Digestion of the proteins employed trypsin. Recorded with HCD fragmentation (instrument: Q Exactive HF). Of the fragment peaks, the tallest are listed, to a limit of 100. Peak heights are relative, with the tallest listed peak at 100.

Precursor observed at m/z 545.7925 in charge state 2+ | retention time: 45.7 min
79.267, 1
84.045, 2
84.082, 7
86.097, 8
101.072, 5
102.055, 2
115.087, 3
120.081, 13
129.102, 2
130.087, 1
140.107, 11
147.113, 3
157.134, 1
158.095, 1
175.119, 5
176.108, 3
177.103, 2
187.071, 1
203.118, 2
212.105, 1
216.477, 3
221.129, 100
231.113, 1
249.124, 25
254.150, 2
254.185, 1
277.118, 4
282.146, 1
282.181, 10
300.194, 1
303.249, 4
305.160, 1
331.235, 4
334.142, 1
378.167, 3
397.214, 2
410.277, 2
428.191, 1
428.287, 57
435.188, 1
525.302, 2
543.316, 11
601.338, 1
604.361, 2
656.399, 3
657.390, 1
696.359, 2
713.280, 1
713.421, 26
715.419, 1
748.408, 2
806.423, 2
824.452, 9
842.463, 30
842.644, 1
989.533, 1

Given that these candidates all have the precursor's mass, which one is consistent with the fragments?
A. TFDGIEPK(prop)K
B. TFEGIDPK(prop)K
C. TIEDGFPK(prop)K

(B)
Ion matches (b and y): 6 for A, 11 for B and 4 for C.

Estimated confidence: 90%
Explained peaks: 221.129 [a2], 428.287 [y3], 842.463 [y7], 713.421 [y6], 249.124 [b2], 120.081 [imm. F], 543.316 [y4], 282.181 [internal-PK(prop)], 824.452 [y7-H2O], 86.097 [imm. L/I], 84.082 [imm. K-NH3], 331.235 [y2], 277.118 [internal-FE], 147.113 [y1], 378.167 [b3], 656.399 [y5], 129.102 [y1-H2O], 84.045 [imm. E-H2O], 102.055 [imm. E], 410.277 [y3-H2O], 525.302 [y4-H2O], 435.188 [b4], 989.533 [y8], 254.185 [internal-PK(prop)-CO], 130.087 [y1-NH3], 334.142 [internal-FEG], 231.113 [b2-H2O], 187.071 [internal-EG]